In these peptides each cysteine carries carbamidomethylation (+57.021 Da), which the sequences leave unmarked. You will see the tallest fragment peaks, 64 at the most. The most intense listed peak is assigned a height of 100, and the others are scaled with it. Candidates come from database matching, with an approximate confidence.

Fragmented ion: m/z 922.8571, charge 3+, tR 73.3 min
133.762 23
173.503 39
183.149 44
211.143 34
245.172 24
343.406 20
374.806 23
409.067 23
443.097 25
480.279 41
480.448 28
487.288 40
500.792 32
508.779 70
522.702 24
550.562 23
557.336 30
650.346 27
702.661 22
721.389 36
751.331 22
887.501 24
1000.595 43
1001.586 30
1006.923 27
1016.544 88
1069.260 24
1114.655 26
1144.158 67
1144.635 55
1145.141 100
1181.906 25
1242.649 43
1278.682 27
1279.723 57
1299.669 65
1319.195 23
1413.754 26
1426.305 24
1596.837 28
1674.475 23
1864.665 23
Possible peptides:
- LPPTAPGVGPLLLQLGPEPPTPHPGVSK [0.90]
Modified residues: none
Elemental formula: C129H208N32O35
Error: +0.5 ppm
Share of listed intensity explained: 42%
Cleavages seen: 9 of 27
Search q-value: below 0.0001
Protein match: SH3 and multiple ankyrin repeat domains protein 1 (Shank1, D3YZU1)
Observed mass: 2765.549 Da
Residues whose order the peaks leave open: L1-P2, P3-A5, P6-P10, L12-L15, P17-E18, P19-T21, P22-H23, P24-K28
Marked peaks:
a_2: 183.149
b_2: 211.143
b_5: 480.279
y_5: 487.288
y_10²⁺: 508.779
y_13²⁺: 650.346
y_7: 721.389
b_10: 887.501
b_11: 1000.595
y_10: 1016.544
y_23²⁺: 1144.158
y_12: 1242.649
y_13: 1299.669

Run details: Sample species: Mus musculus. The sample: strain: CD-1 IGS. Peptides were produced with trypsin as the protease. Which instrument? Orbitrap Fusion.